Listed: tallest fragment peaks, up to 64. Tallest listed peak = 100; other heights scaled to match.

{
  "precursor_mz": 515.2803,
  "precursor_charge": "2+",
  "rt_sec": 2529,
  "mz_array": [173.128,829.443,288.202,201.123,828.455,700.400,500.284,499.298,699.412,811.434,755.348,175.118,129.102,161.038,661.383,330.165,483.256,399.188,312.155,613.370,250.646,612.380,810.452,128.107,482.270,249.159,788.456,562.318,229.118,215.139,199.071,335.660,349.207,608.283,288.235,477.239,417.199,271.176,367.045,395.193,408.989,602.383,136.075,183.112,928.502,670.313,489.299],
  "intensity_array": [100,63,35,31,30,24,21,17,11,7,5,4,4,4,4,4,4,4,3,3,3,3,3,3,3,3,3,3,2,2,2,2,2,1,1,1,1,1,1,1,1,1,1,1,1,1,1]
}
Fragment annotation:
| m/z | ion |
|---|---|
| 173.13 | a2 |
| 175.12 | y1 |
| 183.11 | b2-H2O |
| 201.12 | b2 |
| 229.12 | int. VE |
| 250.65 | y4^2+ |
| 271.18 | y2-NH3 |
| 288.20 | y2 |
| 312.16 | b3-H2O |
| 330.17 | b3 |
| 399.19 | b4-H2O |
| 417.20 | b4 |
| 482.27 | y4-H2O |
| 483.26 | y4-NH3 |
| 500.28 | y4 |
| 613.37 | y5 |
| 700.40 | y6 |
| 811.43 | y7-H2O |
| 829.44 | y7 |
| 928.50 | y8 |
What it could be: {"TVESLPN(+0.98)LR": "99%"}
Modified residues: deamidation on N7 | Elemental formula: C44H76N12O16 | Mass error: -4.1 ppm | Explained intensity: 74% | Observed mass: 1028.546 Da | Order not shown by the fragments: P6-N7

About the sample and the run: Taxonomy: Homo sapiens. Digestion: trypsin. Fragmentation method: HCD.